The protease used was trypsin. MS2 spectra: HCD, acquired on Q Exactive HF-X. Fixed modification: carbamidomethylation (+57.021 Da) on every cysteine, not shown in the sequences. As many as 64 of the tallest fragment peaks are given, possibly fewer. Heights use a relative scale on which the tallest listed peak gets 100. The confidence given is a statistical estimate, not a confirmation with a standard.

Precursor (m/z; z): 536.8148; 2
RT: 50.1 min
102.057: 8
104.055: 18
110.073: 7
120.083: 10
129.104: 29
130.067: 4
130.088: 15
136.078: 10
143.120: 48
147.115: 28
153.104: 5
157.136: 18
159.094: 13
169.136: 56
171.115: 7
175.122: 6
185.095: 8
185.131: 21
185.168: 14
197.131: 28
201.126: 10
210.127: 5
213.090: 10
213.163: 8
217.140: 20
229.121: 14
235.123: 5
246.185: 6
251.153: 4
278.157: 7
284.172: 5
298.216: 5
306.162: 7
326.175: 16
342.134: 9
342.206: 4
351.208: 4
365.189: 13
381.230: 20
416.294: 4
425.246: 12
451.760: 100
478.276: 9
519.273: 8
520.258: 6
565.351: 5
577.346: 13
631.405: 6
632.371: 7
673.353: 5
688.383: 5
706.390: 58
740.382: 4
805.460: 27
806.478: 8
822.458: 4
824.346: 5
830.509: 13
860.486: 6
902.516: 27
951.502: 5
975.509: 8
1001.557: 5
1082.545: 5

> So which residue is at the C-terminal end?
That is lysine (K).

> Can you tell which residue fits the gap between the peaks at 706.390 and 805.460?
Subtraction gives 99.070, which matches the residue mass of valine (V) (99.068).

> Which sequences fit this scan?
GIPVEVISMK (99%)

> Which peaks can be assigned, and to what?
102.057 is immonium E, 104.055 is immonium M, 129.104 is y1-H2O+, 130.088 is y1-NH3+, 143.120 is a2+, 147.115 is y1+, 153.104 is b2-H2O+, 169.136 is PV-CO internal, 171.115 is b2+, 185.168 is VI-CO internal, 197.131 is PV internal, 201.126 is IS internal, 213.163 is VI internal, 229.121 is VE internal, 278.157 is y2+, 326.175 is PVE internal, 342.206 is EVI internal, 365.189 is y3+, 425.246 is PVEV internal, 451.760 is y8++, 478.276 is y4+, 577.346 is y5+, 688.383 is y6-H2O+, 706.390 is y6+, 805.460 is y7+, 902.516 is y8+

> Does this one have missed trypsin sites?
No, none.